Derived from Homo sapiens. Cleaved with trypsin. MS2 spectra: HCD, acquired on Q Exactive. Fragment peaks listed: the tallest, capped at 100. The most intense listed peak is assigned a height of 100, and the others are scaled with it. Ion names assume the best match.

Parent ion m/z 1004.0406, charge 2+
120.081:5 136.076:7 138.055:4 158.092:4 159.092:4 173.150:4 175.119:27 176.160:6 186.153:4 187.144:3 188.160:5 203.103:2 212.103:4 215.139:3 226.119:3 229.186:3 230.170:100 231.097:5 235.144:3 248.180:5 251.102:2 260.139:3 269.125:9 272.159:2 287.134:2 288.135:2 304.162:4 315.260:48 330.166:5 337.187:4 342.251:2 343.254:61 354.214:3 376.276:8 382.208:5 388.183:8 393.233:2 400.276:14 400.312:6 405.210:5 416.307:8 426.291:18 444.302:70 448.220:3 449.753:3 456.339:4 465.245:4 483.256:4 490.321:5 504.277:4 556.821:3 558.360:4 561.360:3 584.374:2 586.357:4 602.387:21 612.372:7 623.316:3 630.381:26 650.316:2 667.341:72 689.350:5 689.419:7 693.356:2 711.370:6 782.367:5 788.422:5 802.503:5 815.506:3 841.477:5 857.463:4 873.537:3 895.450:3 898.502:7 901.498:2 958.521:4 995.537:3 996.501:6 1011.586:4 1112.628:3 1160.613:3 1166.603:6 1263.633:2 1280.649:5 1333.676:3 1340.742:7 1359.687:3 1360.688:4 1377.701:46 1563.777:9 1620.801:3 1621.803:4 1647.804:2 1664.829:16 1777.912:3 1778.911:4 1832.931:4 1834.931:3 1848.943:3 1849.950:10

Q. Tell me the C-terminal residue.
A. It is arginine (R).

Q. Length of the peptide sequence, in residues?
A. Residues: 15.

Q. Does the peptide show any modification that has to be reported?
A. Yes, the peptide has a TMT 6/10/11-plex tag on the N-terminus.

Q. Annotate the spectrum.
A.
175.119 → y1
304.162 → y2
405.210 → y3
504.277 → y4
667.341 → y5
782.367 → y6
895.450 → y7
996.501 → y8
1166.603 → y10
1280.649 → y11
1377.701 → y12
689.350 → y12++
1563.777 → y13
1664.829 → y14
343.254 → b1
444.302 → b2
630.381 → b3
841.477 → b5
898.502 → b6
1011.586 → b7
1112.628 → b8
1340.742 → b10
158.092 → y1-NH3
287.134 → y2-NH3
388.183 → y3-NH3
650.316 → y5-NH3
1263.633 → y11-NH3
1359.687 → y12-H2O
1647.804 → y14-NH3
426.291 → b2-H2O
612.372 → b3-H2O
315.260 → a1
416.307 → a2
602.387 → a3
995.537 → precursor-NH3++
187.144 → internal LT-CO
203.103 → internal TE-CO
212.103 → internal PN
215.139 → internal LT
231.097 → internal TE
260.139 → internal TW-CO
269.125 → internal PNG
272.159 → internal GLT
288.135 → internal TW
330.166 → internal TLD
382.208 → internal PNGL
483.256 → internal PNGLT
136.076 → imm(Y)
159.092 → imm(W)
230.170 → whole tag
1360.688 → y12-H2O isotope

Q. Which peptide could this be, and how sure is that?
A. [TMT6plex]-ITWPNGLTLDYVTER
Match confidence: 0.99